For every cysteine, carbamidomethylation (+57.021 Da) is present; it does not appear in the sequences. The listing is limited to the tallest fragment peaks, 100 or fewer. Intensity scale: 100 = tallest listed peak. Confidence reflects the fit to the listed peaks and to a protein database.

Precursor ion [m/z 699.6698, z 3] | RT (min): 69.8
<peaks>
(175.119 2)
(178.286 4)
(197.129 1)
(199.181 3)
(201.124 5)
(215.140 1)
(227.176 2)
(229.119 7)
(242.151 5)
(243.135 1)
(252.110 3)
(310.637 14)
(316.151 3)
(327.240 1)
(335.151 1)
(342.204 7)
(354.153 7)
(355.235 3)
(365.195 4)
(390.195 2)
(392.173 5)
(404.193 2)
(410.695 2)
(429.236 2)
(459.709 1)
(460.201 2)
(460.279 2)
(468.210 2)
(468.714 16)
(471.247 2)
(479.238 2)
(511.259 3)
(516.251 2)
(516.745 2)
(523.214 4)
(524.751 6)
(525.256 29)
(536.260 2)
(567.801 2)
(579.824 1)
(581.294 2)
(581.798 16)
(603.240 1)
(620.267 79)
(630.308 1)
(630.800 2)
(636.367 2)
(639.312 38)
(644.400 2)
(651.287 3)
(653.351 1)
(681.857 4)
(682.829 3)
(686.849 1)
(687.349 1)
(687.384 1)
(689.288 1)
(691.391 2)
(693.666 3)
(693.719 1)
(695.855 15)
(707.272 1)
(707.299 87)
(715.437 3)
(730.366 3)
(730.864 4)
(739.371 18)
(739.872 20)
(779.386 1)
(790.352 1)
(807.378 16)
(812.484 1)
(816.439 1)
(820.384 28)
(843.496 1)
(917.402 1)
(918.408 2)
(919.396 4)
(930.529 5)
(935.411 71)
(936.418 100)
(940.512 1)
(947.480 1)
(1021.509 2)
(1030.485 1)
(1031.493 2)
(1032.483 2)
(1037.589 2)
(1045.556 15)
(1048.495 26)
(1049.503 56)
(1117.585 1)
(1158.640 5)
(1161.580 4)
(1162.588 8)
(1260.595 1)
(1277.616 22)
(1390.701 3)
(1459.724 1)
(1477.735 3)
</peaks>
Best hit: NHLNGN(+0.98)GVEIIDISPMGCR (98%)
Formula: C86H141N27O30S2 | Monoisotopic mass: 2095.9779 Da | Precursor error: +4.6 ppm | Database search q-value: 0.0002 | Protein's organism: Escherichia coli | Precursor neutral mass: 2095.988 Da | Stretches of unproven order: N1-H2, G7-V8
Marked peaks: 175.119 is y1; 199.181 is int(II-CO); 201.124 is int(IS); 215.140 is int(EI-CO); 227.176 is int(II); 229.119 is int(VE); 243.135 is int(EI); 252.110 is b2; 310.637 is y5++; 316.151 is int(DIS); 335.151 is y2; 342.204 is int(VEI); 354.153 is y6++; 365.195 is b3; 392.173 is y3; 404.193 is b8++; 410.695 is y7++; 429.236 is int(IDIS); 459.709 is b9-H2O++; 460.201 is b9-NH3++; 468.210 is y8++; 468.714 is b9++; 471.247 is int(EIID); 479.238 is b4; 516.251 is b10-H2O++; 516.745 is b10-NH3++; 523.214 is y4; 524.751 is y9++; 525.256 is b10++; 536.260 is b5; 581.294 is y10++; 581.798 is b11++; 603.240 is y5-NH3; 620.267 is y5; 630.308 is b12-H2O++; 630.800 is b12-NH3++; 639.312 is b12++; 651.287 is b6; 686.849 is b13-H2O++; 687.349 is b13-H2O++ isotope; 689.288 is y6-H2O; 693.666 is prec-H2O+++; 695.855 is b13++; 707.299 is y6; 730.366 is b14-H2O++; 730.864 is b14-NH3++; 739.371 is b14++; 739.872 is b14++ isotope; 779.386 is b15-NH3++; 790.352 is b8-NH3; 807.378 is b8; 820.384 is y7; 917.402 is y8-H2O; 918.408 is b9-H2O; 919.396 is b9-NH3; 935.411 is y8; 936.418 is b9; 1021.509 is a10; 1030.485 is y9-H2O; 1031.493 is b10-H2O; 1032.483 is b10-NH3; 1048.495 is y9; 1049.503 is b10; 1161.580 is y10; 1162.588 is b11; 1260.595 is b12-NH3; 1277.616 is b12; 1390.701 is b13; 1459.724 is b14-H2O; 1477.735 is b14

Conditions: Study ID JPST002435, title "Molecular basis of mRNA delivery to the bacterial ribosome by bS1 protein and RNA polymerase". The material is from Escherichia coli. Sample details: fraction: peptide SEC fraction 9. The peptides result from digestion with trypsin. Which instrument and fragmentation? Orbitrap Fusion Lumos and HCD.